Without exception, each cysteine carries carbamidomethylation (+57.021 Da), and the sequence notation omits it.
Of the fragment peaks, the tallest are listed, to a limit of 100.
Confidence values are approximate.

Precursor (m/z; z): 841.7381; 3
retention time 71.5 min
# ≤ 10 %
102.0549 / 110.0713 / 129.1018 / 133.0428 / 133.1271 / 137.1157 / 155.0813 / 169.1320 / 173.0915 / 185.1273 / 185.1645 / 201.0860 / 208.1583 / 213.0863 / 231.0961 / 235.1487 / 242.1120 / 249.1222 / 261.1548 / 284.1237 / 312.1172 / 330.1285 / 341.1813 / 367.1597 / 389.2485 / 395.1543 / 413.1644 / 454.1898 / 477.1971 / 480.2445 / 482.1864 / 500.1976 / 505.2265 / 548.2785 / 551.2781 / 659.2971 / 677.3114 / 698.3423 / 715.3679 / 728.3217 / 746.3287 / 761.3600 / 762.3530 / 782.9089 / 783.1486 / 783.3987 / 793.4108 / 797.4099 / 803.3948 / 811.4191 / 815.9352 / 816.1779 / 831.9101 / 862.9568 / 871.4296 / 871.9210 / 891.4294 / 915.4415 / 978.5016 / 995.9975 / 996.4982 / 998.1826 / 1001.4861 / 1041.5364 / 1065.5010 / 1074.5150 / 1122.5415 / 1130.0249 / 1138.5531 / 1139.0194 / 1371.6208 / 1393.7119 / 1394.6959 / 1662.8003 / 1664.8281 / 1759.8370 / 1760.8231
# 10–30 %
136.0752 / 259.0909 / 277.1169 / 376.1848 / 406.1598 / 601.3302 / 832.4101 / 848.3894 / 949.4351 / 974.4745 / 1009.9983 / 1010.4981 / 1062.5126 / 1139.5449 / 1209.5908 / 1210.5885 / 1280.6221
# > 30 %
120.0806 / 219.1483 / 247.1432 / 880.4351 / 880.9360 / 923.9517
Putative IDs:
1. VFEEATSPGPDLAFLTSCPDKNK (99%)
Modified residues: only the fixed ones
Elemental formula: C111H171N27O38S
Monoisotopic mass: 2522.1999 Da
Backbone bonds with an ion: 18 of 22
Source protein: Protein FAM117A (FAM117A, Q9C073)
Position in protein: 349-371
Protein's organism: Homo sapiens
Neutral mass: 2522.192 Da
Peak labels: 102.05: imm. E | 120.08: imm. F | 129.10: y1-H2O | 133.04: imm. C(cam) | 155.08: int PG | 173.09: int AT | 185.13: int LA | 201.09: int EA | 213.09: int PD | 219.15: a2 | 231.10: int EE-CO | 242.11: int SPG | 247.14: b2 | 249.12: int FE-CO | 259.09: int EE | 261.15: y2 | 277.12: int FE | 312.12: int EEA-H2O | 330.13: int EEA | 341.18: int PDK | 367.16: int PGPD | 376.18: b3 | 389.25: y3 | 406.16: int FEE | 477.20: int FEEA | 480.24: int PGPDL | 505.23: b4 | 551.28: int PGPDLA | 601.33: y5 | 659.30: b6-H2O | 677.31: b6 | 746.33: b7-H2O | 761.36: y6 | 803.39: y14^2+ | 831.91: y15^2+ | 832.41: y15^2+ isotope | 848.39: y7 | 871.43: y16-H2O^2+ | 871.92: y16-NH3^2+ | 880.44: y16^2+ | 880.94: y16^2+ isotope | 915.44: y17-NH3^2+ | 923.95: y17^2+ | 949.44: y8 | 974.47: y18^2+ | 1001.49: y19-NH3^2+ | 1010.00: y19^2+ | 1010.50: y19^2+ isotope | 1062.51: y9 | 1065.50: y20-H2O^2+ | 1074.52: y20^2+ | 1130.02: y21-H2O^2+ | 1209.59: y10 | 1210.59: y10 isotope | 1280.62: y11 | 1393.71: y12 | 1662.80: y15

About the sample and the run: The analysed material came from Homo sapiens. Experimental condition: extract: whole proteome; method: triplex SILAC (light/medium/heavy), basic reversed-phase fractionation, Q Exactive; silac mix: light lenalidomide 1 uM, medium lenalidomide 10 uM, heavy DMSO; fraction: 12. Enzyme used for proteolysis: trypsin. Fragmentation was done with HCD.